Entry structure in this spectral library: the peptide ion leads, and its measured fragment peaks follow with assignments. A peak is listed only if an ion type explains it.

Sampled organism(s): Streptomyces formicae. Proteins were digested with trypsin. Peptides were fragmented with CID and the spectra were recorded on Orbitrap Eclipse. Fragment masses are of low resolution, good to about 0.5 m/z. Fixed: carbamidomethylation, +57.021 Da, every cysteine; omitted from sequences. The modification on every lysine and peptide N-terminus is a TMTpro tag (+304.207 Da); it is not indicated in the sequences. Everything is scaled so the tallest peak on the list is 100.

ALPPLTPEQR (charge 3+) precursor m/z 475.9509
> 265.10/22 "y4²⁺"
> 293.64/31 "b3²⁺"
> 315.65/21 "y5²⁺"
> 342.17/54 "b4²⁺"
> 376.22/6 "b1"
> 398.79/45 "b5²⁺"
> 420.74/14 "y7²⁺"
> 432.17/8 "y3"
> 449.29/82 "b6²⁺"
> 469.22/61 "y8²⁺"
> 489.31/100 "b2"
> 529.26/73 "y4"
> 530.07/3 "y4 13C"
> 586.41/5 "b3"
> 630.29/42 "y5"
> 631.42/7 "y5 13C"
> 743.39/11 "y6"
> 744.38/3 "y6 13C"
> 796.65/12 "b5"
> 840.45/13 "y7"
> 841.40/9 "y7 13C"
> 897.68/7 "b6"
> 898.79/2 "b6 13C"
Match probability: 0.99

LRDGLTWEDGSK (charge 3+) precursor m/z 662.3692
> 345.19/14 "b3²⁺"
> 451.28/12 "y1"
> 480.68/5 "b6²⁺"
> 538.35/9 "y2"
> 573.76/17 "b7²⁺"
> 595.38/76 "y3"
> 596.33/13 "y3 13C"
> 638.37/39 "b8²⁺"
> 656.37/11 "parent-H2O³⁺"
> 686.87/4 "b9-H2O²⁺"
> 689.43/8 "b3"
> 695.82/100 "b9²⁺"
> 710.37/24 "y4"
> 711.35/6 "y4 13C"
> 724.43/7 "b10²⁺"
> 767.96/8 "b11²⁺"
> 821.33/3 "y5-H2O"
> 839.42/12 "y5"
> 842.40/4 "b5-NH3"
> 943.51/6 "b6-NH3"
> 1025.45/3 "y6"
> 1296.67/9 "y9"
> 1390.73/10 "b9"
> 1391.66/6 "b9 13C"
Match probability: 0.99

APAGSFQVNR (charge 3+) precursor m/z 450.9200
> 289.10/43 "y2"
> 332.11/33 "y5²⁺"
> 344.63/23 "b5²⁺"
> 375.68/18 "y6²⁺"
> 376.19/43 "b1"
> 388.25/100 "y3"
> 404.19/38 "y7²⁺"
> 418.23/40 "b6²⁺"
> 444.89/95 "parent-H2O³⁺"
> 473.30/51 "b2"
> 516.23/85 "y4"
> 531.75/54 "b8²⁺"
> 544.30/24 "b3"
> 601.31/24 "b4"
> 663.31/29 "y5"
Match probability: 0.99